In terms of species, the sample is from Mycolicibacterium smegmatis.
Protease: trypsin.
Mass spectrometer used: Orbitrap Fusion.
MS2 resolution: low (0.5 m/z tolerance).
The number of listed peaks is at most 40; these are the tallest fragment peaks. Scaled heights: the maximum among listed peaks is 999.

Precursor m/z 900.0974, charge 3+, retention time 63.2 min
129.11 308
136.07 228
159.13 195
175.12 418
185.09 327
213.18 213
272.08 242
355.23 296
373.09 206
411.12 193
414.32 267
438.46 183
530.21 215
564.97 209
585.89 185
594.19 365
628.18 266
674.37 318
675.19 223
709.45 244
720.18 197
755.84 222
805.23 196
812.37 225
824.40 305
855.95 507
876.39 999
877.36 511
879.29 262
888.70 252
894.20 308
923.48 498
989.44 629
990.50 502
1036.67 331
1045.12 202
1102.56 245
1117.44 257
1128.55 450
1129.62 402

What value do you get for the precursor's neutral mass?
2697.270 Da; that is (m/z − 1.00728) times 3.

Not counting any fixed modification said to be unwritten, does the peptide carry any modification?
Yes, the peptide is modified: oxidation on M1.

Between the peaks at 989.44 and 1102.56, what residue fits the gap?
The spacing comes out at 113.12. That corresponds to leucine or isoleucine (L/I), residue mass 113.08.

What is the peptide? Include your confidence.
1. M[+15.9949]EHYDLAIIGTGSGNSIVDDRYAGK | 99%

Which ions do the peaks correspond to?
129.11 [y1-18], 136.07 [immonium Y], 355.23 [y6(2+)], 414.32 [b3], 438.46 [y4 or b7(2+)], 594.19 [y5], 709.45 [y6], 720.18 [y14(2+)], 805.23 [b6], 824.40 [y7], 876.39 [b7], 877.36 [b7+i], 888.70 [b17(2+)], 894.20 [precursor-18(3+)], 923.48 [y8], 989.44 [b8], 990.50 [b8+i], 1036.67 [y9], 1102.56 [b9]

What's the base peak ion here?
Peak at m/z 876.39, assigned b7: the first 7 residues (MEHYDLA), charge 1+.

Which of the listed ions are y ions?
y5, y6, y7, y8, y9 and y14.